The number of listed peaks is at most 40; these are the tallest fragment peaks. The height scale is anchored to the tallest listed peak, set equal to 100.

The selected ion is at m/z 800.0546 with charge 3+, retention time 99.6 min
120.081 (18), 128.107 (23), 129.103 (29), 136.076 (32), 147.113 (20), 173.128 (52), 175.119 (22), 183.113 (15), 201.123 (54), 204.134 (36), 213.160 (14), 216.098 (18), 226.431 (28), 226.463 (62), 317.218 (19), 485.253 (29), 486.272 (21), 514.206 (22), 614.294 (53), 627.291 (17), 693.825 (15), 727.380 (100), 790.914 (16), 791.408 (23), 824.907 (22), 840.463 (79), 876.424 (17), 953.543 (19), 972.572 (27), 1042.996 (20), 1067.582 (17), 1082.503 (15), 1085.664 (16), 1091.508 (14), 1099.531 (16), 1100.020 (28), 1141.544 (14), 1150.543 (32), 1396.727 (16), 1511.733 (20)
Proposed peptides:
  VTNYNSAHDQNSNLLIEYFR: 99%
Mods: none
Mass error: +2.9 ppm
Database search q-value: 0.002
Source protein: Protein-glutamine gamma-glutamyltransferase 2 (TGM2, P21980)
Ion assignments: y1 +R at 175.119, y3 +YF at 485.253, y4 +E at 614.294, y5 +I at 727.380, y6 +L at 840.463, y7 +L at 953.543, y8 +N at 1067.582, y11 +QNS at 1396.727, y12 +D at 1511.733, y13++ +H at 824.907, y18++ at 1099.531, b2 +VT at 201.123, y19-NH3++ at 1141.544, b2-H2O at 183.113, a2 at 173.128, internal TN at 216.098, Imm-F at 120.081, Imm-Y at 136.076

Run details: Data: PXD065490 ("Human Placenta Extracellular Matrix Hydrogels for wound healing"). The biological source of the sample is Homo sapiens. Experimental condition: material: decellularized placental extracellular matrix. Enzyme: trypsin. Instrument of acquisition: Orbitrap Exploris 480.